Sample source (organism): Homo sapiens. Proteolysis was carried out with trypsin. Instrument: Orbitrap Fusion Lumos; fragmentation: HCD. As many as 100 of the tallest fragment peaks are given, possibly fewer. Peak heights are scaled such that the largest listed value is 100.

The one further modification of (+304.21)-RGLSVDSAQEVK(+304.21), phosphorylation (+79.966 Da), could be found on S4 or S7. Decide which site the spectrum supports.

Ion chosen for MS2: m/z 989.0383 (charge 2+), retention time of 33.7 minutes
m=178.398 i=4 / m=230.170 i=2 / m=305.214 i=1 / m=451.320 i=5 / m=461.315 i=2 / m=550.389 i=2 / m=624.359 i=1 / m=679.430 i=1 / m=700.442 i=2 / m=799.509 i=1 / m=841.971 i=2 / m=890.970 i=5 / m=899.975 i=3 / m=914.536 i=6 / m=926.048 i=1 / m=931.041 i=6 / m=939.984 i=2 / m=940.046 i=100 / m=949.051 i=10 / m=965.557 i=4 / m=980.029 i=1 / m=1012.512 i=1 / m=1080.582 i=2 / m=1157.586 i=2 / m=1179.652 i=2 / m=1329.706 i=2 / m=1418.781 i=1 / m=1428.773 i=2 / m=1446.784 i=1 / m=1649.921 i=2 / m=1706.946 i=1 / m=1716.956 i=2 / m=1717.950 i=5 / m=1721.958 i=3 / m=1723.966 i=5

It sits on S4: (+304.21)-RGLS(+79.97)VDSAQEVK(+304.21). Fits S4, not S7: y6 at 965.557, y7 at 1080.582 and y8 at 1179.652.

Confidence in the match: 99%
Assigned peaks: precursor-H3PO4²⁺ (940.046); b6-H3PO4 (914.536); y1 (451.320); y6 (965.557); b4-H3PO4 (700.442); b10-H3PO4 (1329.706); b11-H3PO4 (1428.773); y7 (1080.582); y2 (550.389); b1 (461.315); y8 (1179.652); b6 (1012.512); tag ion (305.214); y11-H3PO4 (1418.781); b5-H3PO4 (799.509); y3 (679.430); precursor-H2O²⁺ (980.029)